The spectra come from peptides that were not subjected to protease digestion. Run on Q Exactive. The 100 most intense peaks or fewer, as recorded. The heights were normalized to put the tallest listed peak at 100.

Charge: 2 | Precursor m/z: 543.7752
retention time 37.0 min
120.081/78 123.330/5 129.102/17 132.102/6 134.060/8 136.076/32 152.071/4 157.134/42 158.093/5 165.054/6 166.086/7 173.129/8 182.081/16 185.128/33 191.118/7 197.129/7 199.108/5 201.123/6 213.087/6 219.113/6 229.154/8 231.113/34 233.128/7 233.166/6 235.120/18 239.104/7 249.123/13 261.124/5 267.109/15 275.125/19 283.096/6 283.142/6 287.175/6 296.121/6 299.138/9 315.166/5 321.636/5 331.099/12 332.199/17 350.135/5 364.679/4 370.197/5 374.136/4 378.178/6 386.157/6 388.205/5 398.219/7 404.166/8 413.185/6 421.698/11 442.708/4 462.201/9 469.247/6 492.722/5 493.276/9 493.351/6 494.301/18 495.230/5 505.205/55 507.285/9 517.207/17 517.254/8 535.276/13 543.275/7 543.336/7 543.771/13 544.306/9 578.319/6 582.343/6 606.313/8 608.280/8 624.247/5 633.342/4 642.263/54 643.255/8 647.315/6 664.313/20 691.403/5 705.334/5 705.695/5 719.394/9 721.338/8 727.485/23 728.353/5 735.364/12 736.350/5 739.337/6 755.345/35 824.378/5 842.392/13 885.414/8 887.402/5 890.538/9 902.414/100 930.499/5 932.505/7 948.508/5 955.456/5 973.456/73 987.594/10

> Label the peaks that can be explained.
120.081  imm(F)
136.076  imm(Y)
157.134  a2
182.081  y1
185.128  b2
191.118  int(AF-CO)
219.113  int(AF)
239.104  y2
267.109  int(HE)
275.125  int(HH)
321.636  y5++
332.199  b3
350.135  y3-H2O
378.178  y6++
386.157  int(HHE-H2O)
398.219  int(FLH)
404.166  int(HHE)
442.708  y7-H2O++
505.205  y4
517.254  int(LHHE)
535.276  int(FLHH)
543.771  parent++
582.343  b5
624.247  y5-H2O
642.263  y5
691.403  a6
719.394  b6
755.345  y6
902.414  y7
955.456  y8-H2O
973.456  y8

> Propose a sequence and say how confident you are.
- LAFLHHEGY - firm

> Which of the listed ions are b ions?
b2, b3, b5 and b6.

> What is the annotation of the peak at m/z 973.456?
mz=973.456; ion=y8; description=the last 8 residues (AFLHHEGY), charge 1+

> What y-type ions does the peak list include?
y1, y2, y4, y5, y6, y7 and y8.